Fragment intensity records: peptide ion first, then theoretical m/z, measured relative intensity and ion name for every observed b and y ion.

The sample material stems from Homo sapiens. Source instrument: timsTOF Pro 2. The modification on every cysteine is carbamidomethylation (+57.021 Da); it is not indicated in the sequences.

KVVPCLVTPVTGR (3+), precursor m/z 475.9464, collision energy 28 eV
265.158 33 y5²⁺
327.239 46 b3
333.188 36 y3
424.292 8 b4
432.257 24 y4
449.265 40 b8²⁺
529.309 100 y5
584.323 9 b5
630.357 39 y6
697.407 36 b6
729.425 23 y7
796.475 17 b7

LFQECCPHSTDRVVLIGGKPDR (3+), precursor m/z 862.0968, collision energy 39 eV
261.160 12 b2
387.199 11 y3
389.218 27 b3
515.294 76 y4
518.261 12 b4
605.375 100 y11²⁺
629.337 47 y6
662.888 47 y12²⁺
678.292 11 b5
742.421 39 y7
756.928 39 y14²⁺
766.324 42 b12²⁺
838.322 16 b6
855.505 33 y8
865.393 40 b14²⁺
873.984 41 y16²⁺
953.999 56 y17²⁺
1006.988 33 b17²⁺
1034.015 44 y18²⁺
1035.498 48 b18²⁺
1098.536 26 y19²⁺
1099.546 50 b19²⁺
1162.565 24 y20²⁺
1205.586 11 b21²⁺

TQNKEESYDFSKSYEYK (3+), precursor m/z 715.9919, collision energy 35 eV
409.208 100 y6²⁺
526.258 54 y8²⁺
583.772 46 y9²⁺
730.337 44 b6
817.409 48 y6
837.862 20 y13²⁺
904.441 48 y7
958.931 52 y15²⁺
1095.459 28 b9
1166.536 88 y9

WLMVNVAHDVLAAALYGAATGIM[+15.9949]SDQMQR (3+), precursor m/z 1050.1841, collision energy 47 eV
639.837 59 b11²⁺
644.323 24 b5
675.355 100 b12²⁺
691.314 58 y13²⁺
710.874 21 b13²⁺
746.392 12 b14²⁺
764.336 55 y6
1024.455 34 y8
1182.524 10 y10
1253.561 11 y11
1381.620 31 y13
1420.741 20 b13
1604.862 27 b15

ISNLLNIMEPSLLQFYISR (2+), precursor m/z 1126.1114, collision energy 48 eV
262.151 82 y2
655.377 61 b6
685.367 26 y5
926.509 45 y7
1126.625 68 y9
1223.678 71 y10
1352.721 100 y11

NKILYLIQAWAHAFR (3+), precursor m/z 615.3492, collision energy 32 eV
322.187 23 y2
393.224 79 y3
469.313 96 b4
530.283 65 y4
601.320 67 y5
606.835 62 y10²⁺
632.377 21 b5
745.461 42 b6
787.400 21 y6
858.437 52 y7
858.545 100 b7
1099.580 65 y9
1375.727 69 y11

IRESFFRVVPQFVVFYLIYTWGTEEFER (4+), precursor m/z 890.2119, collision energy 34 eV
567.825 19 b9²⁺
577.759 17 y9²⁺
580.273 40 y4
709.315 49 y5
803.449 68 b13²⁺
810.363 17 y6
867.384 78 y7
926.517 84 b15²⁺
1008.049 54 b16²⁺
1053.464 98 y8
1064.591 16 b17²⁺
1121.133 97 b18²⁺
1154.511 56 y9
1202.664 19 b19²⁺
1231.695 44 b10
1253.188 43 b20²⁺
1317.575 100 y10

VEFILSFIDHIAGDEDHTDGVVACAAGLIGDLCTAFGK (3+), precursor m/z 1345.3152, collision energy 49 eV
229.118 37 b2
683.318 15 y6
1020.489 35 b18²⁺
1081.535 83 y10
1117.041 45 y22²⁺
1156.047 31 b21²⁺
1194.619 100 y11
1251.640 38 y12
1420.663 60 b27²⁺

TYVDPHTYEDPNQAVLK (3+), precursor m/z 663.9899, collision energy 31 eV
260.197 57 y2
265.118 59 b2
359.265 100 y3
364.187 31 b3
385.232 88 y7²⁺
430.302 60 y4
479.214 33 b4
558.361 33 y5
588.798 17 y10²⁺
672.404 39 y6
707.852 53 y12²⁺
713.325 68 b6
756.378 73 y13²⁺
769.457 83 y7
813.892 91 y14²⁺
814.373 55 b7
863.426 35 y15²⁺
884.484 15 y8
944.957 61 y16²⁺
1013.526 19 y9
1176.589 55 y10
1221.506 29 b10
1277.637 75 y11

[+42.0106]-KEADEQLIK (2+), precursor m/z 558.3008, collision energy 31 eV
260.197 93 y2
300.155 28 b2
371.193 50 b3
373.281 100 y3
615.262 89 b5
630.382 94 y5
816.446 78 y7
945.489 81 y8

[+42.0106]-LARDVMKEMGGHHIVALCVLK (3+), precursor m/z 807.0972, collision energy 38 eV
458.288 83 y8²⁺
558.781 17 b9²⁺
597.336 44 b5
752.861 78 b13²⁺
802.486 100 y7
809.403 40 b14²⁺
915.570 17 y8
950.998 62 b17²⁺
961.512 17 y17²⁺
1116.554 41 b9
1132.595 16 y20²⁺
1137.089 17 b20²⁺
1504.715 95 b13
1617.799 19 b14

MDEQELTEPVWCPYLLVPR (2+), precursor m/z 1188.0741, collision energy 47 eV
484.324 100 y4
633.218 68 b5
746.303 50 b6
847.350 20 b7
857.524 82 y7
1017.555 40 y8
1203.634 42 y9
1399.755 48 y11

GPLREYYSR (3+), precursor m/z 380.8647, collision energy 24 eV
425.214 48 y3
437.214 38 y6²⁺
493.756 46 y7²⁺
588.278 20 y4
717.320 100 y5

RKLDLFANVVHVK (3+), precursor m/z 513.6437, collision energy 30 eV
257.161 35 b4²⁺
285.203 36 b2
348.214 82 y6²⁺
383.240 40 y3
457.266 46 y8²⁺
482.309 76 y4
513.314 51 b4
581.377 40 y5
626.398 13 b5
647.375 100 b11²⁺
695.420 28 y6
766.457 78 y7
773.467 25 b6
913.525 48 y8
958.547 37 b8
1156.684 13 b10